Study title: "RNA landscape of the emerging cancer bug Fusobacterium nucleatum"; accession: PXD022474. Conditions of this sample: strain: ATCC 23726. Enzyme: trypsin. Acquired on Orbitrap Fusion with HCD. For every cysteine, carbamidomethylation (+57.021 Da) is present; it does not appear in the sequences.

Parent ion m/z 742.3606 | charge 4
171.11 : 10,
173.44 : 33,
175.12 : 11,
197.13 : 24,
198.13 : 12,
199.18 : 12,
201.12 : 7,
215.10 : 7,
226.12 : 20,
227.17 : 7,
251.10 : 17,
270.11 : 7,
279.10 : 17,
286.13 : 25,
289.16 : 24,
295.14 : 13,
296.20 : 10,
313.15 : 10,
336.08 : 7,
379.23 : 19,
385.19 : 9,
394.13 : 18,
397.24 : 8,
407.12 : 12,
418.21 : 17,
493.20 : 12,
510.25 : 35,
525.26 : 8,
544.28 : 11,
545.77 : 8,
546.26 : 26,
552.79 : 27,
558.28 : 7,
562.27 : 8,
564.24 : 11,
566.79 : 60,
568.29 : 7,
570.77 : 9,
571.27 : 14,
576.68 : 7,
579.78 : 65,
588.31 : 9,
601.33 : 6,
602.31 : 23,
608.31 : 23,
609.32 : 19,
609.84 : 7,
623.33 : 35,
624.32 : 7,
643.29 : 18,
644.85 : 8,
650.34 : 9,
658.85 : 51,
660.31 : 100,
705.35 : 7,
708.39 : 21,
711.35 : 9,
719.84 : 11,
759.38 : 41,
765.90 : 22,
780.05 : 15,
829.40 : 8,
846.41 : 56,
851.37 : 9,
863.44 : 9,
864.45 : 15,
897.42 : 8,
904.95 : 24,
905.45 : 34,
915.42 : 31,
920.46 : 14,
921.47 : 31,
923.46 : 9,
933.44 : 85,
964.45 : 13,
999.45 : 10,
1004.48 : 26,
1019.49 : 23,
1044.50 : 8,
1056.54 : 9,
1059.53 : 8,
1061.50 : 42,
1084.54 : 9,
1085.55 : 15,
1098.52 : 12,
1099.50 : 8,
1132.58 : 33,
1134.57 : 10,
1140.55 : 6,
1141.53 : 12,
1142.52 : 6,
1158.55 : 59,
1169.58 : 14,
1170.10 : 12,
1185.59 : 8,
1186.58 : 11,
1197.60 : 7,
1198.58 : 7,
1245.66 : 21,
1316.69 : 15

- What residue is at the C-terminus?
  Residue: arginine (R).

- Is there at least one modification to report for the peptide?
  No, nothing to report.

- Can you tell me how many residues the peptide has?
  27 residues in total.

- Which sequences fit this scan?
  - IKDNHPEANIIAVDYDPGASSVNQENR, 0.99

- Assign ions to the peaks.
  y1+ = 175.12; y2+ = 289.16; y3+ = 418.21; y4+ = 546.26; y5+ = 660.31; y6+ = 759.38; y7+ = 846.41; y8+ = 933.44; y9+ = 1004.48; y10+ = 1061.50; y11+ = 1158.55; y11++ = 579.78; b5+ = 608.31; b8+ = 905.45; b9+ = 1019.49; b9++ = 510.25; b10+ = 1132.58; b10++ = 566.79; b11+ = 1245.66; b11++ = 623.33; b12+ = 1316.69; b12++ = 658.85; b13++ = 708.39; b14++ = 765.90; b16++ = 904.95; y5-NH3+ = 643.29; y8-H2O+ = 915.42; y11-H2O+ = 1140.55; y11-NH3+ = 1141.53; y11-H2O++ = 570.77; y11-NH3++ = 571.27; b10-NH3++ = 558.28; b12-NH3++ = 650.34; AV internal = 171.11; II-CO internal = 199.18; VD internal = 215.10; PGA internal = 226.12; II internal = 227.17; DY-CO internal = 251.10; DPG internal = 270.11; DY internal = 279.10; PGAS internal = 313.15; DYD internal = 394.13